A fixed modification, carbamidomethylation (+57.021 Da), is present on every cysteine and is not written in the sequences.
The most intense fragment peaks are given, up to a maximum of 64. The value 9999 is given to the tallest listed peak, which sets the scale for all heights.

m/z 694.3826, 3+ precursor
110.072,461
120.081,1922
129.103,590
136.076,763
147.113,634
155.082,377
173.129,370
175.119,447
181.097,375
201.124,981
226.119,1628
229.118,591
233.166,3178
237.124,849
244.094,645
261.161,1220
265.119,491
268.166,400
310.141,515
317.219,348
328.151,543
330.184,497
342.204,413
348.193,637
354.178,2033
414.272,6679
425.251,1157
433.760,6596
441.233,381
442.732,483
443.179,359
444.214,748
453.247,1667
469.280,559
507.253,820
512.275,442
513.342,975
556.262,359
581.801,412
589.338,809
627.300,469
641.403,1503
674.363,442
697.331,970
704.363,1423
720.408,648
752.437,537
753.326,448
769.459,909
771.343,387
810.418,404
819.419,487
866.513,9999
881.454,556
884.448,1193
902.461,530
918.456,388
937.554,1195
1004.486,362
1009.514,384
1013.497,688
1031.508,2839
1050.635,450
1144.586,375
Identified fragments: {"147.113": "y1", "317.219": "y3", "414.272": "y4", "513.342": "y5", "641.403": "y6", "769.459": "y7", "866.513": "y8", "433.760": "y8++", "937.554": "y9", "469.280": "y9++", "1050.635": "y10", "261.161": "b2", "348.193": "b3", "589.338": "b5", "704.363": "b6", "902.461": "b8", "1031.508": "b9", "1144.586": "b10", "129.103": "y1-H2O", "752.437": "y7-NH3", "425.251": "y8-NH3++", "330.184": "b3-H2O", "884.448": "b8-H2O", "1013.497": "b9-H2O", "233.166": "a2", "155.082": "internal PG", "173.129": "internal IS-CO", "201.124": "internal IS", "226.119": "internal PQ", "244.094": "internal QD", "268.166": "internal PGI", "310.141": "internal PTE-H2O", "328.151": "internal PTE", "354.178": "internal PQQ", "441.233": "internal PTEL", "443.179": "internal DPTE", "453.247": "internal PQQV", "512.275": "internal PTELA", "120.081": "immonium F"}
Match: FISLQDPTELAPQQVPGIK, 0.99
Molecular formula: C95H153N23O29
Calculated monoisotopic mass: 2080.1205 Da
Cleavages seen: 14 of 18
From protein: Carbohydrate sulfotransferase 8 (CHST8, Q9H2A9)
Protein positions: 28-46
Species: Homo sapiens
Neutral mass: 2080.126 Da

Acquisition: Organism of origin: Homo sapiens. Ion dissociation was performed by HCD.